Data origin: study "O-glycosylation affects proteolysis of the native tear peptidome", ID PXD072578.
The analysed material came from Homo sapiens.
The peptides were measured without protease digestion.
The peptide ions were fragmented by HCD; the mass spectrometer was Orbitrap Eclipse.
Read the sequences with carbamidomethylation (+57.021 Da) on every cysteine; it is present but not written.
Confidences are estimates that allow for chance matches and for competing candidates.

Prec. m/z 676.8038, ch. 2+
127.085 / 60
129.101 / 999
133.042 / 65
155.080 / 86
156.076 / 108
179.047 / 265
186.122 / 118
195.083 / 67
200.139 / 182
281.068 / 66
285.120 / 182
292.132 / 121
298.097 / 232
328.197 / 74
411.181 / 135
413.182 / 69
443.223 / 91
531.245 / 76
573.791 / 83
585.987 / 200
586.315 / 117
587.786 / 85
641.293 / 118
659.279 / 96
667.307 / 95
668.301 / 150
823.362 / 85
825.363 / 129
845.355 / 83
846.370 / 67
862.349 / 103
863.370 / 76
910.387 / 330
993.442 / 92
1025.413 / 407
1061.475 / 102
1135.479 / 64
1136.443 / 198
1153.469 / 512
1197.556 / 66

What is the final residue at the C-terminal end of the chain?
C, that is, cysteine.

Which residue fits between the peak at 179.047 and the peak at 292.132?
The match is leucine or isoleucine (L/I): gap 113.085, residue mass 113.084.

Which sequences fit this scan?
AKQDSCRSQLC
Certainty: 99%

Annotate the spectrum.
Imm-C(cam) 133.042
y1 179.047
b2 200.139
y2 292.132
b3 328.197
b4 443.223
b9^2 531.245
b10^2 587.786
y10^2 641.293
p-NH3^2 668.301
y6 823.362
y7 910.387
y8 1025.413
b9 1061.475
y9-NH3 1136.443
y9 1153.469

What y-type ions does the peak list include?
y1, y2, y6, y7, y8, y9 and y10.

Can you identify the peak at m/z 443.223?
What appears at m/z 443.223 is b4, namely the first 4 residues (AKQD), charge 1+.